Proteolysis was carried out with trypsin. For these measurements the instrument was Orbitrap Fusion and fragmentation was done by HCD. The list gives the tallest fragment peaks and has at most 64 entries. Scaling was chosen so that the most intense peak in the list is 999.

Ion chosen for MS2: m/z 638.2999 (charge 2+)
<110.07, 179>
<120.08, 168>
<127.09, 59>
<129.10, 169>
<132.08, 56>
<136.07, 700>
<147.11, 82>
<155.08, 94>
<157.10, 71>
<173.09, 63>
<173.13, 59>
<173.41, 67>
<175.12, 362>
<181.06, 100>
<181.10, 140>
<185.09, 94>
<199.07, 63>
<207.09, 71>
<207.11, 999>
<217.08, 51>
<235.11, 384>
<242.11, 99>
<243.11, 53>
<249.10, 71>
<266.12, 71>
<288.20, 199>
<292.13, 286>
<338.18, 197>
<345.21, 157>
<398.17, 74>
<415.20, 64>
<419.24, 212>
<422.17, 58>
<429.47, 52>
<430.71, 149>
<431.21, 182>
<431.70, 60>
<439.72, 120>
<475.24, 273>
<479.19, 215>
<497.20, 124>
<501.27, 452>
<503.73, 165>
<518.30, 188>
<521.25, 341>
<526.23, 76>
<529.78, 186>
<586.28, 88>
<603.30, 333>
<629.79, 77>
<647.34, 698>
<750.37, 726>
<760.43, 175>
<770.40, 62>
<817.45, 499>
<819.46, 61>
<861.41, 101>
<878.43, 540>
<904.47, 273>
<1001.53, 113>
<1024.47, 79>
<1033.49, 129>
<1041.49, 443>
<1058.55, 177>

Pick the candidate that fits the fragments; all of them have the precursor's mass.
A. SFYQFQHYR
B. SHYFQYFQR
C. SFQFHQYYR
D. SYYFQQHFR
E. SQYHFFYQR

A, which is SFYQFQHYR. b and y ion matches: 12 for A, 1 for B, 5 for C, 1 for D and 1 for E.

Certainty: 99%
Peak assignments: 175.12 [y1] | 338.18 [y2] | 475.24 [y3] | 603.30 [y4] | 750.37 [y5] | 878.43 [y6] | 439.72 [y6^2] | 1041.49 [y7] | 521.25 [y7^2] | 235.11 [b2] | 398.17 [b3] | 526.23 [b4] | 586.28 [y4-17] | 861.41 [y6-17] | 431.21 [y6-17^2] | 1024.47 [y7-17] | 207.11 [a2] | 629.79 [p-17^2] | 266.12 [int QH] | 292.13 [int YQ] | 110.07 [imm. H] | 120.08 [imm. F] | 136.07 [imm. Y]
Probably co-isolated: ESGPSGIETELR, charge 2, m/z 637.82; its peaks: 217.08 [b2] | 288.20 [y2] | 518.30 [y4] | 647.34 [y5] | 817.45 [y7] | 904.47 [y8] | 1001.53 [y9] | 1058.55 [y10]